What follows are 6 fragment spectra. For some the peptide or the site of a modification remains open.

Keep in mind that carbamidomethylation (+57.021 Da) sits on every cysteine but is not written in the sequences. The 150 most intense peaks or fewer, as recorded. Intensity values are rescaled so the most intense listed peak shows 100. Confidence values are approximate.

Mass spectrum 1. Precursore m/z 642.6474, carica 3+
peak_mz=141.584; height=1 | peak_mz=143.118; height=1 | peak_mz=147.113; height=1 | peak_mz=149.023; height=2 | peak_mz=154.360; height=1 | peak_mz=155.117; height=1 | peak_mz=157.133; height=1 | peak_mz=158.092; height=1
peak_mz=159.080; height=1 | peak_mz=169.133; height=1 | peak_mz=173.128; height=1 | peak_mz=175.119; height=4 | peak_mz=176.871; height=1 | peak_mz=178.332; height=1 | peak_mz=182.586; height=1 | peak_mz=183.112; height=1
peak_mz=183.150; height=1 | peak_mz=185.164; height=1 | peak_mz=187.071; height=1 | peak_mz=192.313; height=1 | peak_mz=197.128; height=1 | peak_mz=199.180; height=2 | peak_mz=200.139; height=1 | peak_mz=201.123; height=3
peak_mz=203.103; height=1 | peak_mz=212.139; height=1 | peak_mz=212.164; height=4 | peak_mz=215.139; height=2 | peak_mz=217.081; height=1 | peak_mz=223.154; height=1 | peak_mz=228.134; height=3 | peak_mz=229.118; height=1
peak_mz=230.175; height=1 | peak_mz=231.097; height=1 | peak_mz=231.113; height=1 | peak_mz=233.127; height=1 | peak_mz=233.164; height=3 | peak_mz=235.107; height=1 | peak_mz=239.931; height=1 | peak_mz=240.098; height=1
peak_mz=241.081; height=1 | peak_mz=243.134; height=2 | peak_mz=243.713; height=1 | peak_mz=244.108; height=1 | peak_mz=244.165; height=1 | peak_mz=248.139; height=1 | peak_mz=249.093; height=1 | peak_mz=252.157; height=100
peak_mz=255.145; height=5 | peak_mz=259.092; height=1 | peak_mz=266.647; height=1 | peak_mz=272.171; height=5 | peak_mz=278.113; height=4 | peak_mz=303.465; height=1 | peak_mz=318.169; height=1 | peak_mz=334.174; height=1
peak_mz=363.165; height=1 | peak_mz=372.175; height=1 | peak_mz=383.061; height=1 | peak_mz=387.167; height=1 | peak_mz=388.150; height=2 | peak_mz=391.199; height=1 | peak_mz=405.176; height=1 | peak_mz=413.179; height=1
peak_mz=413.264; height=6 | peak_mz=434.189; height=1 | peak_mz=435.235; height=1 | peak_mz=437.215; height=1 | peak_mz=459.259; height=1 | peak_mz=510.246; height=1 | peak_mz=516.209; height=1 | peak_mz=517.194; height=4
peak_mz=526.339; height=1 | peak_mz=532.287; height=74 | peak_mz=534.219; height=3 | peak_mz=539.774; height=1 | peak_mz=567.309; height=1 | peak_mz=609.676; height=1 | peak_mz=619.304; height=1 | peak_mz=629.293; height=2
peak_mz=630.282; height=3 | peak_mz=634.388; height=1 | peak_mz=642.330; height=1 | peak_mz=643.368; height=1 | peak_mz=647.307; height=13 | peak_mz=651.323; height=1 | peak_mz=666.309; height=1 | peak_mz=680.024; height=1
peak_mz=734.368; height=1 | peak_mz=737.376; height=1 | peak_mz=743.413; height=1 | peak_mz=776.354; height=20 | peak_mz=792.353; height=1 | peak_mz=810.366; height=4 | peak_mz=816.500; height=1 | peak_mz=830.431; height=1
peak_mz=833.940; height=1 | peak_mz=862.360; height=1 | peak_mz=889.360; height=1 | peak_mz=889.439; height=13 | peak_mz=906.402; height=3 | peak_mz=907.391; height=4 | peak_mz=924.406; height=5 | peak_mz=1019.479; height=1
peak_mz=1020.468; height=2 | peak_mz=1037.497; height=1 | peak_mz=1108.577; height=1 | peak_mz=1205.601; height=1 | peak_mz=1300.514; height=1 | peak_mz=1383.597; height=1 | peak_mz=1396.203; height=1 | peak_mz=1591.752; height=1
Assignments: 175.119 is y1 +R; 272.171 is y2 +P; 435.235 is y3 +Y; 532.287 is y4 +P; 266.647 is y4^2+; 776.354 is y6 +ED; 889.439 is y7 +I; 405.176 is b3 +QFE; 534.219 is b4 +E; 647.307 is b5 +L; 810.366 is b6 +Y; 924.406 is b7 +N; 1037.497 is b8 +L; 158.092 is y1-NH3; 255.145 is y2-NH3; 387.167 is b3-H2O; 388.150 is b3-NH3; 516.209 is b4-H2O; 517.194 is b4-NH3; 629.293 is b5-H2O; 630.282 is b5-NH3; 792.353 is b6-H2O; 906.402 is b7-H2O; 1019.479 is b8-H2O; 1020.468 is b8-NH3; 248.139 is a2; 619.304 is a5; 200.139 is int. NL-CO; 215.139 is int. EL-CO; 228.134 is int. NL; 231.097 is int. EE-CO; 241.081 is int. EE-H2O; 243.134 is int. EL; 259.092 is int. EE; 278.113 is int. YN; 372.175 is int. EEL; 391.199 is int. LYN
Candidate: QFEELYNLIEDPYPR - 0.99
Mods: none | Formula: C89H128N20O28 | Error: -0.2 ppm | Explained intensity: 53%

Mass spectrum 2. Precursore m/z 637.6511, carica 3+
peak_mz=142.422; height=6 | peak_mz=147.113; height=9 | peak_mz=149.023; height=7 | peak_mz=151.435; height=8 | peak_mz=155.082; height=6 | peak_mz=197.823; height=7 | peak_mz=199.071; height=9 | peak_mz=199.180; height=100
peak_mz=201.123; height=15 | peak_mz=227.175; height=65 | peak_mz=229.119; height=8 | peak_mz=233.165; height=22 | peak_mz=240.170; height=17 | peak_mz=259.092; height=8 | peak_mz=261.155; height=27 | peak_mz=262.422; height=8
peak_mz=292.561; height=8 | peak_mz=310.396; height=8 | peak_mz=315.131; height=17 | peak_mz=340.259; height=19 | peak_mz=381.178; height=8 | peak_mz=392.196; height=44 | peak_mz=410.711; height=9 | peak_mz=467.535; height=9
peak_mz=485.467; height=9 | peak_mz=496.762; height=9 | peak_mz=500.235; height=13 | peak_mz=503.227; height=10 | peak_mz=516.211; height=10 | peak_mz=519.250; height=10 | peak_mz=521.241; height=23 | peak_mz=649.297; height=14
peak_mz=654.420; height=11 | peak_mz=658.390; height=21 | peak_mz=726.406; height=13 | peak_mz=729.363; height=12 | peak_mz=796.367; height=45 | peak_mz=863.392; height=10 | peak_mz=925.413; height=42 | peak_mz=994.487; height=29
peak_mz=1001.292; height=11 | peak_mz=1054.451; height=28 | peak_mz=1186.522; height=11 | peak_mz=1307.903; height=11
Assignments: 147.113 is y1 +K; 261.155 is y2 +N; 392.196 is y3 +M; 521.241 is y4 +E; 649.297 is y5 +Q; 796.367 is y6 +F; 925.413 is y7 +E; 1054.451 is y8 +E; 227.175 is b2 +LI; 340.259 is b3 +L; 503.227 is y4-H2O; 726.406 is b7-H2O; 199.180 is a2; 201.123 is int. LS; 259.092 is int. EE
Candidate: LILSTDTLEEFQEMNK - 0.99
Mods: none | Formula: C83H135N19O30S | Error: -1.5 ppm | Explained intensity: 59%

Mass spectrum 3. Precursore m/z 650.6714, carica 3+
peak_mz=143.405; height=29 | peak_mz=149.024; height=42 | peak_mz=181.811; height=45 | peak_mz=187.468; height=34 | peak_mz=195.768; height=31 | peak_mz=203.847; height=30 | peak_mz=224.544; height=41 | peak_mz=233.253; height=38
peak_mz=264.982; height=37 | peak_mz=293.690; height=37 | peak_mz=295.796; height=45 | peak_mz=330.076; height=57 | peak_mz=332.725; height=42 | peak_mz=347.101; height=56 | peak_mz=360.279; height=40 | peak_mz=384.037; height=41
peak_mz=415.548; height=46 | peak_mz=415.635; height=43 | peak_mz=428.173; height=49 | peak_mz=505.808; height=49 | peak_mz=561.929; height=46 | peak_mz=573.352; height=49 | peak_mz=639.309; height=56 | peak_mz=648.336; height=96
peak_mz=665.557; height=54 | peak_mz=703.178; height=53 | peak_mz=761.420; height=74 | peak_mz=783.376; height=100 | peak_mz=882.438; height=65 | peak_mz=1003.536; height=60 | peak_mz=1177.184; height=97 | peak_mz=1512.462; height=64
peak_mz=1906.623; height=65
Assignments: 648.336 is y6; 761.420 is y7 +I; 1003.536 is b8
Candidate: [Acetyl]-M[Oxidation]LPSFLQKADIVSEASR - 0.60

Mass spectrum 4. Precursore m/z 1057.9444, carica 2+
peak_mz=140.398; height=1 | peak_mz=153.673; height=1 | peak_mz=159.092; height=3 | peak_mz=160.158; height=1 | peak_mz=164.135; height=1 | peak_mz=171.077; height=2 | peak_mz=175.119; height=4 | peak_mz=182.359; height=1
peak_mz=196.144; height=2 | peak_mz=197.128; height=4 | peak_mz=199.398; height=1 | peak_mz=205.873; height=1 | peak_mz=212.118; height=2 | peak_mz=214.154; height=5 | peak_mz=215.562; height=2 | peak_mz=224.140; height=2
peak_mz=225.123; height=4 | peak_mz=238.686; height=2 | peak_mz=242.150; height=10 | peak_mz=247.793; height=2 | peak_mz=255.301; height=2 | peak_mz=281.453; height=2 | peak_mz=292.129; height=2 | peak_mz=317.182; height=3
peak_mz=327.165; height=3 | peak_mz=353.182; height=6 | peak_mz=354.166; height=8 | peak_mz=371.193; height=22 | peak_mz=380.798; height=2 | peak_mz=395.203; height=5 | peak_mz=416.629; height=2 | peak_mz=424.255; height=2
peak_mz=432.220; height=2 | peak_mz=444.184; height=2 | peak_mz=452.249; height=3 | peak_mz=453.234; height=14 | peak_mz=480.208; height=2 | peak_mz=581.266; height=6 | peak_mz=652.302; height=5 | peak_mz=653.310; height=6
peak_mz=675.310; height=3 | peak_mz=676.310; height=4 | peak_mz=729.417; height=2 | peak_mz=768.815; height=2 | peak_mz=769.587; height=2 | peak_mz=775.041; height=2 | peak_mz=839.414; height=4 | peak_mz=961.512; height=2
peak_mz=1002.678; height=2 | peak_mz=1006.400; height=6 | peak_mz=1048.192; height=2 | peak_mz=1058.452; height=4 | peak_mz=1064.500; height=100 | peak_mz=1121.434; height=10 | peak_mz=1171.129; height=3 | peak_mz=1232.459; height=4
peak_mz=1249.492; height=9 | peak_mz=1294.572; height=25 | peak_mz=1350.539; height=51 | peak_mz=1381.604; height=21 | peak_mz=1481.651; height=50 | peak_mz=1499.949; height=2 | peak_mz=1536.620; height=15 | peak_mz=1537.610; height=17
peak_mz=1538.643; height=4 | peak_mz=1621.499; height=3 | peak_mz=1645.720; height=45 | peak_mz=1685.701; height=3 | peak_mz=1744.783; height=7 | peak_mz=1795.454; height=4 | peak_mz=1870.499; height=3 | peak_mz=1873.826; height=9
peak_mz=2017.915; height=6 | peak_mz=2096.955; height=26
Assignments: 175.119 is y1 +R; 432.220 is y3 +QE; 675.310 is y5 +NE; 1006.400 is y8 +SDE; 1121.434 is y9 +D; 1249.492 is y10 +Q; 1350.539 is y11 +T; 1536.620 is y12 +W; 768.815 is y12^2+; 1232.459 is y10-NH3; 171.077 is b2-H2O; 327.165 is b4-H2O; 1537.610 is b14-NH3; 159.092 is immonium W
Candidate: STGVSFWTQDSDENEQER - 0.90
Mods: none | Formula: C87H127N25O37 | Error: -3.9 ppm | Explained intensity: 22%

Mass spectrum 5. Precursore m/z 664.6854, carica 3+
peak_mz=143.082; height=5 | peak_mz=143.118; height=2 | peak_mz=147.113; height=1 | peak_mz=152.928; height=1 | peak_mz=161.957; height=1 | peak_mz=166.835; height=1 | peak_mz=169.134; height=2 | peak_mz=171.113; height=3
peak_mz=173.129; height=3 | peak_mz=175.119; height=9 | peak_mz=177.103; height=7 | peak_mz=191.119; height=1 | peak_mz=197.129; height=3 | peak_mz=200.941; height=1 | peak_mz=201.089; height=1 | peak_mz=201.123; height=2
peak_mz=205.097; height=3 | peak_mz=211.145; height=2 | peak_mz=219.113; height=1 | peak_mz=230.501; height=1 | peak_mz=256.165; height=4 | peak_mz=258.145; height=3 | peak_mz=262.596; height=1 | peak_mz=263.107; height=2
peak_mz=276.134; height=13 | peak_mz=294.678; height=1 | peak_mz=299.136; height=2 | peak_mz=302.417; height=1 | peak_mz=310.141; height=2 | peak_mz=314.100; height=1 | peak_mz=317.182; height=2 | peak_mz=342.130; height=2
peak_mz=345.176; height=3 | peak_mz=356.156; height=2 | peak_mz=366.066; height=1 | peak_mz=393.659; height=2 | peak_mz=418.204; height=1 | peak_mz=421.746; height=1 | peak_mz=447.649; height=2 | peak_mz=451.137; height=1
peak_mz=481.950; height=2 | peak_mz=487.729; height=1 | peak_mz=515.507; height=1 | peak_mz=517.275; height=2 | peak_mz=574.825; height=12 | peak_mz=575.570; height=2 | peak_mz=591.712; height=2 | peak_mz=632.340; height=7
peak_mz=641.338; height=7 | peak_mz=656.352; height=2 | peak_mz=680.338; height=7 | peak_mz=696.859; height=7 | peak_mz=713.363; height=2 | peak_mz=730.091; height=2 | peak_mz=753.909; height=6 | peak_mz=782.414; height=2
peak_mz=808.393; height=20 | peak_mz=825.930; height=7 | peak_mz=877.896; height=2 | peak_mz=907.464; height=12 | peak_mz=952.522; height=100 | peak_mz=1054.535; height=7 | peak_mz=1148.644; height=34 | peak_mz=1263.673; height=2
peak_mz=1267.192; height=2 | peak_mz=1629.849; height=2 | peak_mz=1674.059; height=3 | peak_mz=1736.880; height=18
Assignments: 175.119 is y1 +R; 641.338 is y5; 952.522 is y8 +PTL; 1148.644 is y10 +PV; 574.825 is y10^2+; 1263.673 is y11 +D; 632.340 is y11^2+; 696.859 is y12^2+ +E; 1736.880 is y16; 143.082 is b2 +AA; 256.165 is b3 +I; 143.118 is int. GI-CO; 169.134 is int. PV-CO; 171.113 is int. GI; 173.129 is int. IS-CO; 197.129 is int. PV; 201.123 is int. IS; 258.145 is int. SGI; 342.130 is int. EDP; 345.176 is int. ISSG
Candidate: AAISSGIEDPVPTLHLTDR - 0.90
Mods: none | Formula: C86H142N24O30 | Error: +1.0 ppm | Explained intensity: 61%

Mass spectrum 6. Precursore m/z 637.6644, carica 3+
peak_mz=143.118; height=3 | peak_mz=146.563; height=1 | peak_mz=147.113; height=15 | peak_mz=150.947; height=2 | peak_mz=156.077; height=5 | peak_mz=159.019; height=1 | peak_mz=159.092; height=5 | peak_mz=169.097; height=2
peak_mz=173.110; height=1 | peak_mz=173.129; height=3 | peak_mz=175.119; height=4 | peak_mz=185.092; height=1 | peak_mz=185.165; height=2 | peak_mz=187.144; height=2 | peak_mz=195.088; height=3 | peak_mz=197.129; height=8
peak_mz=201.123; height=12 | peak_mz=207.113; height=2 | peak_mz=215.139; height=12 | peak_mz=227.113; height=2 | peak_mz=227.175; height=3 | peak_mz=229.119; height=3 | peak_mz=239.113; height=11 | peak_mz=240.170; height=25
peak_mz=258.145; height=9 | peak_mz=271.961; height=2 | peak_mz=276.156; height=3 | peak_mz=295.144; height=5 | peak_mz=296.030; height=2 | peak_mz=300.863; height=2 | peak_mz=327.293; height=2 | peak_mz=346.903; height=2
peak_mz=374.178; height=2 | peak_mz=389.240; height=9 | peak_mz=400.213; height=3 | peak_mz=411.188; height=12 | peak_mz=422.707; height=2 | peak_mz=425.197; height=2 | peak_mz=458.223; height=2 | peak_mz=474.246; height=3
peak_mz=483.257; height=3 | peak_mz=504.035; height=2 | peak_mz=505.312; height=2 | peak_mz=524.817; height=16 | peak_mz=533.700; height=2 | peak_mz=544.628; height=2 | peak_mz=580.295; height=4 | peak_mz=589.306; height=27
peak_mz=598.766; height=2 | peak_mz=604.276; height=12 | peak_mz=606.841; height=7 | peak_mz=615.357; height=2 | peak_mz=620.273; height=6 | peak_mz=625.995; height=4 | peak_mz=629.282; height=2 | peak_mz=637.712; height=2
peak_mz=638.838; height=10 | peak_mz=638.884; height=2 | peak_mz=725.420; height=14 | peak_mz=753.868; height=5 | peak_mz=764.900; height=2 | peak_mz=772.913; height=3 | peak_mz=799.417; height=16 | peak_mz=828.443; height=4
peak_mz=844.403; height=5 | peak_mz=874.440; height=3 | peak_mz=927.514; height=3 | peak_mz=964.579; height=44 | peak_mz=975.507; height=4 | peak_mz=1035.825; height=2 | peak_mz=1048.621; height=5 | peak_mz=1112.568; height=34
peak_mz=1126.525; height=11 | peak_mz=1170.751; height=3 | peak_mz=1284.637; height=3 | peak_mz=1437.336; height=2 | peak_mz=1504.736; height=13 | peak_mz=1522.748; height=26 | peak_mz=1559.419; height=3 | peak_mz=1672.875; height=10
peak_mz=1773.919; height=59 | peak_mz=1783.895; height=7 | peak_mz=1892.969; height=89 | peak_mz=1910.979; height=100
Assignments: 147.113 is y1 +K; 276.156 is y2 +E; 389.240 is y3 +L; 799.417 is y7; 400.213 is y7^2+; 772.913 is y13^2+; 1672.875 is y14 +Q; 1773.919 is y15 +T; 239.113 is b2 +HT; 483.257 is b8^2+; 1112.568 is b9 +F; 1522.748 is b13; 258.145 is y2-H2O; 474.246 is b8-H2O^2+; 1504.736 is b13-H2O; 1910.979 is parent; 411.188 is int. PPTD
Candidate: HTQIRPTMFPPTDLEK - 0.99
Mods: none | Formula: C85H135N23O25S | Error: -0.3 ppm | Explained intensity: 43%

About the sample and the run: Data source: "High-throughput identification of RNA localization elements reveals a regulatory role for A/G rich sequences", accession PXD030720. In terms of species, the sample is from Mus musculus. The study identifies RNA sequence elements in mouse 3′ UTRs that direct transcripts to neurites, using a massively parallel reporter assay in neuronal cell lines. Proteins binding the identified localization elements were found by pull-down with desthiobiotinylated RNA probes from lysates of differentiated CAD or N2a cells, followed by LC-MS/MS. Desthiobiotinylated in vitro transcribed RNA probes on streptavidin beads incubated with differentiated CAD or N2a cell lysate; eluates TCA-precipitated, microwave-assisted trypsin digestion; nanoAcquity UPLC with Q Exactive, HCD; MaxQuant label-free. Enzyme used for proteolysis: trypsin. MS used: Q Exactive HF. Note that fragments of known charge are reported as if singly charged.